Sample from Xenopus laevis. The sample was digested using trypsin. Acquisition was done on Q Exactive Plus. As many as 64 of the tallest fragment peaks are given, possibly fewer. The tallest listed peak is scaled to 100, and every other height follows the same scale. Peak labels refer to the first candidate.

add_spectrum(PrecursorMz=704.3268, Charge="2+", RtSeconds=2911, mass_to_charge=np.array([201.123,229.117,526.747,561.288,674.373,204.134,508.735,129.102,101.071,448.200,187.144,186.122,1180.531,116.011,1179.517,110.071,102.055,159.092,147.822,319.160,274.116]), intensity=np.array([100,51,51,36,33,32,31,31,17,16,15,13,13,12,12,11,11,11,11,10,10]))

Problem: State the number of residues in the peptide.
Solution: A total of 12 residues.

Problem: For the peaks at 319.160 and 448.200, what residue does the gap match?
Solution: A gap of 129.040 fits glutamate (E), residue mass 129.043.

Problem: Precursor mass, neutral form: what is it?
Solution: First m/z − 1.00728, then × 2: 1406.639 Da.

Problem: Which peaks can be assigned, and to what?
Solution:
201.123 a2
229.117 b2
561.288 y5
674.373 y6
204.134 y2
129.102 y1-18
448.200 y4
186.122 y2-18
1180.531 y10 iso1
1179.517 y10
102.055 imm E
159.092 imm W
319.160 y3
274.116 internal-SW

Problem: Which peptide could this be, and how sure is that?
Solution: VEECSWLIEDGK
Confidence: high
Runners-up: -

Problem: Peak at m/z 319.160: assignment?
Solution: Ion y3 is the peak at m/z 319.160: the last 3 residues (DGK), charge 1+.